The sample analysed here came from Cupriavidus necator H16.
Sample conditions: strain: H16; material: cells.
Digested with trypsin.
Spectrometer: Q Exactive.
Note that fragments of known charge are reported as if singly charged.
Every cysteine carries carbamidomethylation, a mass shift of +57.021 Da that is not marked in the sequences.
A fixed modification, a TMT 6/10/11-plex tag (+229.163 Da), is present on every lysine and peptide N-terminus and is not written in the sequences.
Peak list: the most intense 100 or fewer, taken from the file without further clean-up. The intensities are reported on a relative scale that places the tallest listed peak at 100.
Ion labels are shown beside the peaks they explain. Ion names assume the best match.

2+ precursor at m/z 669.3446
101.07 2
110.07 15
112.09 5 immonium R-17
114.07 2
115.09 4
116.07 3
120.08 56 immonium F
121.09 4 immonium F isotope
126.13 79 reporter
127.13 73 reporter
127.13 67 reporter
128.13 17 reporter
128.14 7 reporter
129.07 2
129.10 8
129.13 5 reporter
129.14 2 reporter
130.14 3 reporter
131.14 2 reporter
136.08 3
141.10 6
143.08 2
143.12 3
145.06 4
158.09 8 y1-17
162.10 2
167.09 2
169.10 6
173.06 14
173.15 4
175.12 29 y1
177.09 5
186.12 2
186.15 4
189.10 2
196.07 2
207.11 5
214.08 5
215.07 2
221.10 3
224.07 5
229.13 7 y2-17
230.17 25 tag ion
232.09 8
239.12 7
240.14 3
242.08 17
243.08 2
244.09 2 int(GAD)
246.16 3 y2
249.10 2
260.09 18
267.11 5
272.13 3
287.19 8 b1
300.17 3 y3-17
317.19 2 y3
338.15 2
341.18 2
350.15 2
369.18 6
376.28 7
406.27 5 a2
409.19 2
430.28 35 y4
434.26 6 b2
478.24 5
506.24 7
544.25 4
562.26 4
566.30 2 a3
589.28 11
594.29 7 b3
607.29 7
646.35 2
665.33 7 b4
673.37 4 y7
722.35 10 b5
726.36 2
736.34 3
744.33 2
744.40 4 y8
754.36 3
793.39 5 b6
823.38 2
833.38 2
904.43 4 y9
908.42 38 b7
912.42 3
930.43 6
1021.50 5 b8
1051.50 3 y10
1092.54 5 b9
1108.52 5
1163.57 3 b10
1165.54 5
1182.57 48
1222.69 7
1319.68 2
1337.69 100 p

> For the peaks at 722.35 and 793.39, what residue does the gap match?
Peak-to-peak difference 71.04; matches alanine (A), residue mass 71.04.

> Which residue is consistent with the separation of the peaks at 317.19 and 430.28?
The gap amounts to 113.09; the matching residue is leucine or isoleucine (L/I) at residue mass 113.08.

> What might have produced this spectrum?
1. GFCAGADLAAR [99%]

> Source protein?
2-(1,2-epoxy-1,2-dihydrophenyl)acetyl-CoA isomerase (H16_A3593, Q0K5S0), residues 59 to 69.

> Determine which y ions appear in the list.
y1, y2, y3, y4, y7, y8, y9 and y10.

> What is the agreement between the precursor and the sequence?
Using the theoretical m/z of 669.3453, one obtains an error of -1.1 ppm.

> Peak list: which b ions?
b1, b2, b3, b4, b5, b6, b7, b8, b9 and b10.